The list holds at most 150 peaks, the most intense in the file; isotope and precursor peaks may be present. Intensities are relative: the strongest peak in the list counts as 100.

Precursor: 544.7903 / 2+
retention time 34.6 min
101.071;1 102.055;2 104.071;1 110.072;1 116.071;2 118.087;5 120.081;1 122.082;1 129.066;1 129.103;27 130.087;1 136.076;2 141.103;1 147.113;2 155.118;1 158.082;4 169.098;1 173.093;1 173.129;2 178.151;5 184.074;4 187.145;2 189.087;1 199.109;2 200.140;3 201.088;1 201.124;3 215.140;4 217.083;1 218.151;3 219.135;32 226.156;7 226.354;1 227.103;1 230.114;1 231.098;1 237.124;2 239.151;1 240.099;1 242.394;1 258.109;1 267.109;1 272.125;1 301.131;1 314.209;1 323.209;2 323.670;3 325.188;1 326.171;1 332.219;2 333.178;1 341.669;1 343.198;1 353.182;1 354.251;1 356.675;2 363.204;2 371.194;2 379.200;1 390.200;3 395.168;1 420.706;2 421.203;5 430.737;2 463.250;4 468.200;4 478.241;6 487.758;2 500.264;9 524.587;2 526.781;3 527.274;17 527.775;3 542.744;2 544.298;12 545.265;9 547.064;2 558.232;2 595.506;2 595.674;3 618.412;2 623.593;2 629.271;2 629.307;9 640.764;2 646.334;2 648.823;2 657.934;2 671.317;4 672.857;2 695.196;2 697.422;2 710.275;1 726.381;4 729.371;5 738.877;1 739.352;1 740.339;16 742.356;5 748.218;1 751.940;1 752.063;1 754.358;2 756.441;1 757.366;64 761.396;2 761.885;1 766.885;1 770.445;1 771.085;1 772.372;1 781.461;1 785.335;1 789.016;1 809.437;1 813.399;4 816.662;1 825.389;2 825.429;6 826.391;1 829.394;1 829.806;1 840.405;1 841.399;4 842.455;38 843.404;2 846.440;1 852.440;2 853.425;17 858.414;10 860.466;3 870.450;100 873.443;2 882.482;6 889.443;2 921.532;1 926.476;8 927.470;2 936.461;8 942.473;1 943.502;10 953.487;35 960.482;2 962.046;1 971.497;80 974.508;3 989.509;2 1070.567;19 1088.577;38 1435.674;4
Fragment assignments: 118.09 (y1+); 219.14 (y2+); 332.22 (y3+); 726.38 (y6+); 889.44 (y7+); 960.48 (y8+); 200.14 (b2+); 363.20 (b3+); 500.26 (b4+); 629.31 (b5+); 757.37 (b6+); 870.45 (b7+); 971.50 (b8+); 201.12 (y2-H2O+); 314.21 (y3-H2O+); 942.47 (y8-H2O+); 739.35 (b6-H2O+); 740.34 (b6-NH3+); 852.44 (b7-H2O+); 853.43 (b7-NH3+); 953.49 (b8-H2O+); 729.37 (a6+); 842.46 (a7+); 943.50 (a8+); 1088.58 (parent+); 187.15 (int. LT-CO); 215.14 (int. LT); 230.11 (int. EQ-CO); 240.10 (int. EQ-H2O); 258.11 (int. EQ); 267.11 (int. HE); 301.13 (int. YH); 325.19 (int. QLT-H2O); 343.20 (int. QLT); 353.18 (int. EQL-H2O); 371.19 (int. EQL); 395.17 (int. HEQ); 558.23 (int. YHEQ); 101.07 (immonium Q); 102.06 (immonium E); 110.07 (immonium H); 136.08 (immonium Y)
Likeliest peptide: KAYHEQLTV
How sure: firm, 99%
Modified residues: none | Theoretical neutral mass: 1087.5662 Da | Explained intensity: 62% | Bonds covered: 8 of 8 | Protein: Tubulin alpha-1C chain (TUBA1C, Q9BQE3) | Location: 280-288 | Neutral mass: 1087.566 Da | Order taken from the database: none

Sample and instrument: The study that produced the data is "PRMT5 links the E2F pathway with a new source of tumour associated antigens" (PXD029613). Material from Homo sapiens was analysed. Conditions of this sample: strain: HCT116; material: colon cancer cells. The experiment did not involve protease digestion of the sample. Acquisition was done on Orbitrap Fusion Lumos.